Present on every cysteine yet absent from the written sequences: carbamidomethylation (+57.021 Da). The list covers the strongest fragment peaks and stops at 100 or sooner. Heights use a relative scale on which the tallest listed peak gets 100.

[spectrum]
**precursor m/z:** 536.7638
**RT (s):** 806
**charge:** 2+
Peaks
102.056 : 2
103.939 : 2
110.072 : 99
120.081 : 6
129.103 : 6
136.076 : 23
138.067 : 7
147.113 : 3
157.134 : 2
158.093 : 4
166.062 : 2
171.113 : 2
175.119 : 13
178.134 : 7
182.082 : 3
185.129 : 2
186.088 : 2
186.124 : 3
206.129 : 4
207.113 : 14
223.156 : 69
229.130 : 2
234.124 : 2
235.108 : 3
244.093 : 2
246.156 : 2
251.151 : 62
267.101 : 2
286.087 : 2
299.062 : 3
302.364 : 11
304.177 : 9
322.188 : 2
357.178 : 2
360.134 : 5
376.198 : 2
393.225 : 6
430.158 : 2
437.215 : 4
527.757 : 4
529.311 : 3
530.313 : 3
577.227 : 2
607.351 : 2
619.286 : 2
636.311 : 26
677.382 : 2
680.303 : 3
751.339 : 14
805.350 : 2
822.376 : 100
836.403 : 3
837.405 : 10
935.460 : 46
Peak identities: 175.119 is y1; 246.156 is y2; 393.225 is y3; 636.311 is y5; 751.339 is y6; 822.376 is y7; 935.460 is y8; 251.151 is b2; 322.188 is b3; 437.215 is b4; 680.303 is b6; 158.093 is y1-NH3; 229.130 is y2-NH3; 376.198 is y3-NH3; 619.286 is y5-NH3; 805.350 is y7-NH3; 304.177 is b3-H2O; 223.156 is a2; 527.757 is p-H2O^2+; 157.134 is internal LA-CO; 185.129 is internal LA; 244.093 is internal NE; 430.158 is internal ADNE; 102.056 is immonium E; 110.072 is immonium H; 120.081 is immonium F
Ranked matches:
- HLADNEFAR (99%)
PTMs: none | Chemical formula: C46H69N15O15 | Calculated monoisotopic mass: 1071.5098 Da | Intensity explained: 79% | Observed mass: 1071.513 Da | Order not shown by the fragments: N5-E6

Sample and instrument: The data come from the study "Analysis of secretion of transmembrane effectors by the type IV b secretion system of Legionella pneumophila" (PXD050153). The sample derives from Legionella pneumophila. The proteins underwent trypsin digestion. Spectra were acquired by HCD fragmentation; the instrument was Q Exactive.